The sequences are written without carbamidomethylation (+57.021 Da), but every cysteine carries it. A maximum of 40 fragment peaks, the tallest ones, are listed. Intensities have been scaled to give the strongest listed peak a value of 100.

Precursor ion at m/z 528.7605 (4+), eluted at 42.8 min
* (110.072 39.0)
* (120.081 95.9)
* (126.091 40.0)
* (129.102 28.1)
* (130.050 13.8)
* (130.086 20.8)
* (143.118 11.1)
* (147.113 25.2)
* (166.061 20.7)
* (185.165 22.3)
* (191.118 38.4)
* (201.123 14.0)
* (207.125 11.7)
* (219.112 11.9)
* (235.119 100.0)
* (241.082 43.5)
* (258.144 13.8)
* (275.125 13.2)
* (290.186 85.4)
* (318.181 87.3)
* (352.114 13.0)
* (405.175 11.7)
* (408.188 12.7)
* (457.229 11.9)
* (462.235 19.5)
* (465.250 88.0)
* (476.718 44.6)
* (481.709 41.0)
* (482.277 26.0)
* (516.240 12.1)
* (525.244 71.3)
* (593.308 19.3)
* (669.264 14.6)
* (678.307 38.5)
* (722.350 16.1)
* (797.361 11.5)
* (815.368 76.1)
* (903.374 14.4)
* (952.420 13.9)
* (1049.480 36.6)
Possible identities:
1. [Acetyl]-KFFQEEVIPHHSEWEK (confident)
Modified residues: acetylation on the N-terminus | Elemental formula: C99H138N24O28 | Theoretical neutral mass: 2111.0112 Da | Bond coverage: 10 of 15 | Source protein: Long-chain specific acyl-CoA dehydrogenase, mitochondrial (ACADL, P28330) | Protein positions: 66-81 | Species: Homo sapiens | Observed mass: 2111.013 Da | Order not fixed by the main ion series: K1-F2, E6-I8, S12-E13, W14-E15
Assignments:
* (110.072 39.0) = imm H
* (120.081 95.9) = imm F
* (126.091 40.0) = unassigned
* (129.102 28.1) = y1-H2O
* (130.050 13.8) = unassigned
* (130.086 20.8) = y1-NH3
* (143.118 11.1) = a1
* (147.113 25.2) = y1
* (166.061 20.7) = unassigned
* (185.165 22.3) = unassigned
* (191.118 38.4) = unassigned
* (201.123 14.0) = unassigned
* (207.125 11.7) = PH-CO internal
* (219.112 11.9) = unassigned
* (235.119 100.0) = PH internal
* (241.082 43.5) = unassigned
* (258.144 13.8) = y2-H2O
* (275.125 13.2) = HH internal
* (290.186 85.4) = a2
* (318.181 87.3) = b2
* (352.114 13.0) = unassigned
* (405.175 11.7) = FQE internal
* (408.188 12.7) = y6^2
* (457.229 11.9) = unassigned
* (462.235 19.5) = y3
* (465.250 88.0) = b3
* (476.718 44.6) = y7^2
* (481.709 41.0) = unassigned
* (482.277 26.0) = unassigned
* (516.240 12.1) = y8-H2O^2
* (525.244 71.3) = y8^2
* (593.308 19.3) = b4
* (669.264 14.6) = unassigned
* (678.307 38.5) = y5
* (722.350 16.1) = b5
* (797.361 11.5) = y6-H2O
* (815.368 76.1) = y6
* (903.374 14.4) = unassigned
* (952.420 13.9) = y7
* (1049.480 36.6) = y8

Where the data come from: Biological source: Homo sapiens. Cleaved with trypsin. MS/MS fragmentation: HCD.